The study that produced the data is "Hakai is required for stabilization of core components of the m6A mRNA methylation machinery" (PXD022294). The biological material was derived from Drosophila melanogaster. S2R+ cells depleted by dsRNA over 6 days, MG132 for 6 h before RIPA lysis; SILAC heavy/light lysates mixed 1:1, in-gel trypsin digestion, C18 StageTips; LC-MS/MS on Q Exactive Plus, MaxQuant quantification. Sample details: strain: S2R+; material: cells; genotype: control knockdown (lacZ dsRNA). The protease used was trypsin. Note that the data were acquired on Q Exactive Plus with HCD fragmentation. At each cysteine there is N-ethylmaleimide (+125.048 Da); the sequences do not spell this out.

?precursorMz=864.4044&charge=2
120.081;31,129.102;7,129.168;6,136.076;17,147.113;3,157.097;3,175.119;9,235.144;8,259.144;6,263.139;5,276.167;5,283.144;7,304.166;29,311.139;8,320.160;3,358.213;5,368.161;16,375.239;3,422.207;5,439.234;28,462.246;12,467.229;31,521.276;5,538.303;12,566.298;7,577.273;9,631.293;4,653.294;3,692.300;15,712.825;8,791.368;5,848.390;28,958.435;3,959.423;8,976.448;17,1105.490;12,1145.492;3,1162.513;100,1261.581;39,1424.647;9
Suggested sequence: VGFYVGEQGVDDWTR - 0.99
Intensity explained: 94%; Backbone bonds with an ion: 13 of 14; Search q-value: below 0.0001; Observed mass: 1726.794 Da; Order taken from the database: V1-G2
Peak identities: 120.081 = imm. F, 129.102 = a2, 136.076 = imm. Y, 157.097 = b2, 175.119 = y1, 235.144 = internal YV-CO, 263.139 = internal YV, 276.167 = y2, 283.144 = internal FY-CO, 304.166 = b3, 311.139 = internal FY, 320.160 = internal YVG, 368.161 = internal GFY, 439.234 = a4, 462.246 = y3, 467.229 = b4, 538.303 = a5, 566.298 = b5, 577.273 = y4, 631.293 = y11 2+, 692.300 = y5, 712.825 = y12 2+, 791.368 = y6, 848.390 = y7, 958.435 = y8-H2O, 959.423 = y8-NH3, 976.448 = y8, 1105.490 = y9, 1145.492 = y10-NH3, 1162.513 = y10, 1261.581 = y11, 1424.647 = y12